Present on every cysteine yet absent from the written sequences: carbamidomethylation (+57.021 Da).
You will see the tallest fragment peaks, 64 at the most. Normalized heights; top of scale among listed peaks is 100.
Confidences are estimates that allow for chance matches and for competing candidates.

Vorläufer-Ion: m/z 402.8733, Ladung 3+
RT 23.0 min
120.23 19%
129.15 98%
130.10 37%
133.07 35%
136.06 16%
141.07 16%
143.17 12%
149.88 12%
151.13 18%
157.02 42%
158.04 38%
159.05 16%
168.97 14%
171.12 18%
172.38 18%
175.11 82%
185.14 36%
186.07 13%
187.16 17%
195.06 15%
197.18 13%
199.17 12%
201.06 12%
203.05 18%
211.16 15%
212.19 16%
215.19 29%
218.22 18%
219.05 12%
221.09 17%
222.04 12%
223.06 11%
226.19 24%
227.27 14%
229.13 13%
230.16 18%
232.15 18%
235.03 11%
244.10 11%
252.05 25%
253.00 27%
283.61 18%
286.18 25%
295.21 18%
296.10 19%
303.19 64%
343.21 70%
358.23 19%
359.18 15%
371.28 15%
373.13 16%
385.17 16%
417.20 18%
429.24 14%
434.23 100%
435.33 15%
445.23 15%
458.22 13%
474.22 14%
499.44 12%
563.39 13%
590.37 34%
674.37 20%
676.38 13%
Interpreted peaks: y1 +R = 175.11, y2 +G = 232.15, y3 +A = 303.19, y4 +M = 434.23, y6 +GV = 590.37, b2 +KT = 230.16, b3 +Q = 358.23, b4^2 +V = 229.13, b6 +CG = 674.37, y1-H2O = 157.02, y3-NH3 = 286.18, b2-H2O = 212.19, y4 13C = 435.33
Match: KTQVCGVMAGR - confident, 99%
Formula: C48H87N17O15S2; Calculated mass: 1205.6009 Da; Precursor mass error: -2.3 ppm; Bonds covered: 9 of 10; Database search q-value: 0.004; Source protein: L-lysine-epsilon aminotransferase (lat, I7FH82); Position in protein: 307-317; Taxon: Mycolicibacterium smegmatis

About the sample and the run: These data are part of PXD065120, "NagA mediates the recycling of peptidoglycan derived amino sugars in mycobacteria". Taxon: Mycolicibacterium smegmatis. Protein digestion was performed with trypsin. The instrument was Orbitrap Fusion. Low-resolution MS/MS; allow 0.5 m/z on fragment masses.